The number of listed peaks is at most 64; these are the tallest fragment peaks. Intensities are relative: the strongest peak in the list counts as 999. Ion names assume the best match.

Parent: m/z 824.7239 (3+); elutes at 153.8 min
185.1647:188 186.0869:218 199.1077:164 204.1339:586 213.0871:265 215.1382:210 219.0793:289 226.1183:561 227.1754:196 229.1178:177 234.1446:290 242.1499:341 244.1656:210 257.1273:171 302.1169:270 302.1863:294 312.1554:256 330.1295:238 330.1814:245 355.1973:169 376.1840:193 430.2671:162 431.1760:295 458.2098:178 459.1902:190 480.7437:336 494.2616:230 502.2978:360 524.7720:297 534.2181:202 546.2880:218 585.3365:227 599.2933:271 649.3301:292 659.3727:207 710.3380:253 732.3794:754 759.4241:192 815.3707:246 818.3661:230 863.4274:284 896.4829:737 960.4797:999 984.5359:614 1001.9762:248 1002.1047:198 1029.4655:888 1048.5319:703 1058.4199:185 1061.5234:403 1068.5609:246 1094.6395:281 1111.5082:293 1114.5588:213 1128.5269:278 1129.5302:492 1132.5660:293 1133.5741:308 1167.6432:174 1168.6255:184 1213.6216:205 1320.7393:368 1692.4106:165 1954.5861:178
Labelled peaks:
| m/z | ion |
|---|---|
| 219.0793 | b2 |
| 234.1446 | y2 |
| 312.1554 | y5^2 |
| 355.1973 | b4-64 |
| 430.2671 | y4-64 |
| 494.2616 | y4 |
| 524.7720 | y9^2 |
| 534.2181 | b5 |
| 710.3380 | y6 |
| 759.4241 | y7-64 |
| 818.3661 | b8 |
| 984.5359 | y9-64 |
| 1048.5319 | y9 |
Interpretation: M(ox)ASIDGQVFGSDSLPQLSEM(ox)LSK
How sure: highly likely
Formula: C104H170N26O39S2 | Theoretical neutral mass: 2471.1560 Da | Matched intensity: 20% | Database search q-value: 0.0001 | Protein: Large ribosomal subunit protein uL10 (rplJ, Q8KG17) | Protein positions: 110-132 | Order taken from the database: M1-A2, S3-D5, G6-V8, F9-L14, P15-L17, M20-L21, S22-K23
Probably co-isolated: IQNGWTDVDVIVATPDVM(ox)GQLGK [z=3] - y2 204.1339, b2 242.1499, y5 502.2978, b5 599.2933, y6 649.3301, b7 815.3707, y8 863.4274, y9 960.4797, b9 1029.4655, y10 1061.5234, b10 1128.5269, y11 1132.5660

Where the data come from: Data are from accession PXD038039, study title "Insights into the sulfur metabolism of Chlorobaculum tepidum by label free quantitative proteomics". The sample derives from Chlorobaculum tepidum TLS. Sample details: material: whole cell lysate; time: 20 hours post incubation. Proteins were proteolysed with trypsin. Dissociation method: HCD.